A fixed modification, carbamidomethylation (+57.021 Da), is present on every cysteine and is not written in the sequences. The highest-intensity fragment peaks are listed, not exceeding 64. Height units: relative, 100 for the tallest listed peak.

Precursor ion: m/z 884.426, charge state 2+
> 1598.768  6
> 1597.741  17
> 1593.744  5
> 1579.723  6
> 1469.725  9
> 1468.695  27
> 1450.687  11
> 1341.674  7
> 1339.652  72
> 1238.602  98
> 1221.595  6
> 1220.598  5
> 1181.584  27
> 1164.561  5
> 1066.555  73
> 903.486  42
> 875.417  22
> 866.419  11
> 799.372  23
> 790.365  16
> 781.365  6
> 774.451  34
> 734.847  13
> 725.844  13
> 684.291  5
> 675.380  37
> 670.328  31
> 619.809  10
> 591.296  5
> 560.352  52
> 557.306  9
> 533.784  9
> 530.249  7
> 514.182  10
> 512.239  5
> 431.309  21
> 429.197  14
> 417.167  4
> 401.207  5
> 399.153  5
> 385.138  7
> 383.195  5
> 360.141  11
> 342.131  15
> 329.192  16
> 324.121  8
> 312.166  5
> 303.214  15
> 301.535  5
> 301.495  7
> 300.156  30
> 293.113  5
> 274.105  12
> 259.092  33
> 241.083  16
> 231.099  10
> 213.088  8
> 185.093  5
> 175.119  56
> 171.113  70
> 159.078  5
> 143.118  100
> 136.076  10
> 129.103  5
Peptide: GIEETGDYEVDEKKR, 99%
Cleavages seen: 13 of 14
Protein: Protein translocase subunit SecA (secA, A0ABY6I8V9)
Order not fixed by the main ion series: G1-I2
Marked peaks: 143.118 [a2], 1238.602 [y10], 1066.555 [y8], 1339.652 [y11], 171.113 [b2], 175.119 [y1], 560.352 [y4], 903.486 [y7], 675.380 [y5], 774.451 [y6], 259.092 [EE internal], 670.328 [y11^2+], 300.156 [b3], 1468.695 [y12], 1181.584 [y9], 799.372 [y13^2+], 875.417 [precursor-H2O^2+], 431.309 [y3], 1597.741 [y13], 241.083 [EE-H2O internal], 790.365 [y13-H2O^2+], 303.214 [y2], 342.131 [EET-H2O internal], 429.197 [b4], 725.844 [y12-H2O^2+], 734.847 [y12^2+], 274.105 [TGD internal], 360.141 [EET internal], 1450.687 [y12-H2O], 231.099 [ET internal], 136.076 [imm Y], 619.809 [y10^2+], 533.784 [y8^2+], 213.088 [ET-H2O internal], 530.249 [b5], 1579.723 [y13-H2O], 1221.595 [y10-H2O isotope], 293.113 [YE internal], 684.291 [b7-H2O], 159.078 [TG internal], 1593.744 [b14], 1220.598 [y10-H2O], 512.239 [b5-H2O], 401.207 [a4], 1164.561 [y9-NH3], 591.296 [y9^2+]

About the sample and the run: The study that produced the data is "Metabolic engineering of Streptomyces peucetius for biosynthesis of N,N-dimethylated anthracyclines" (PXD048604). The sample is from Streptomyces peucetius subsp. caesius. Digestion of the proteins employed trypsin. For these measurements the instrument was Q Exactive HF and fragmentation was done by HCD.